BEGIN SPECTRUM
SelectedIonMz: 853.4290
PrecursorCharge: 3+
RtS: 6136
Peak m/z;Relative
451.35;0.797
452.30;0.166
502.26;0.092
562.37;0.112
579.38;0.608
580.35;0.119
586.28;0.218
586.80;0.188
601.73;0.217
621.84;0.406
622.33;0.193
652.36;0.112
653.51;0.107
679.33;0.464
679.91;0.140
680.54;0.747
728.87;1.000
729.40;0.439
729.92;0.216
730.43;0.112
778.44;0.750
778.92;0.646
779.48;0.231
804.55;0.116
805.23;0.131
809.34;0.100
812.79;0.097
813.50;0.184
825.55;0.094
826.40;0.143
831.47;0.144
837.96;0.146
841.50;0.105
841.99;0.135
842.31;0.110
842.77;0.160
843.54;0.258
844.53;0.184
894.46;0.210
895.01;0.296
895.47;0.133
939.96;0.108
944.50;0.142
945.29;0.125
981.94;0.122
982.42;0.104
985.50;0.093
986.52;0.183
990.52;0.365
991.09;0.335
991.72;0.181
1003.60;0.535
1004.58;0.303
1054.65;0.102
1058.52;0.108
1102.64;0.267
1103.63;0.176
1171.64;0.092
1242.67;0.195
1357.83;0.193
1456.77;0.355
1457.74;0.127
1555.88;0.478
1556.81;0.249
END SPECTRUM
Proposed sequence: [TMTpro]-TMDYQDLADVVC[Carbamidomethyl]YTQK[TMTpro]
Probability: 99%
Next best: none
Modifications: a TMTpro tag on the N-terminus, carbamidomethylation on C12 and a TMTpro tag on K16; Matched intensity: 60%; Bond coverage: 11 of 15; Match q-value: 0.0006; Precursor neutral mass: 2557.265 Da; Residues whose order the peaks leave open: T1-D3, Y4-D6
Annotation: y1 = 451.35; y1 13C = 452.30; y2-17 = 562.37; y2 = 579.38; y2 13C = 580.35; b8(2+) = 621.84; b3 = 652.36; b9(2+) = 679.33; y3 = 680.54; b10(2+) = 728.87; b11(2+) = 778.44; y4-18 = 825.55; y4 = 843.54; b13(2+) = 939.96; y5-17 = 986.52; b14(2+) = 990.52; y5 = 1003.60; y5 13C = 1004.58; b15(2+) = 1054.65; b6 = 1058.52; y6 = 1102.64; y6 13C = 1103.63; b7 = 1171.64; b8 = 1242.67; b9 = 1357.83; b10 = 1456.77; b10 13C = 1457.74; b11 = 1555.88; b11 13C = 1556.81

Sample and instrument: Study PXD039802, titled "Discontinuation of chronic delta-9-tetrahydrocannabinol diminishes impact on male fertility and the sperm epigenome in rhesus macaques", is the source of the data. The sample was taken from Macaca mulatta. Experimental condition: run type: fraction series; material: seminal fluid; mixed conditions: pre-THC, moderate THC, heavy THC and post-discontinuation samples plus pooled reference. Protease used: trypsin. The peptides were measured on Orbitrap Fusion. Expect fragment mass errors of up to 0.5 m/z.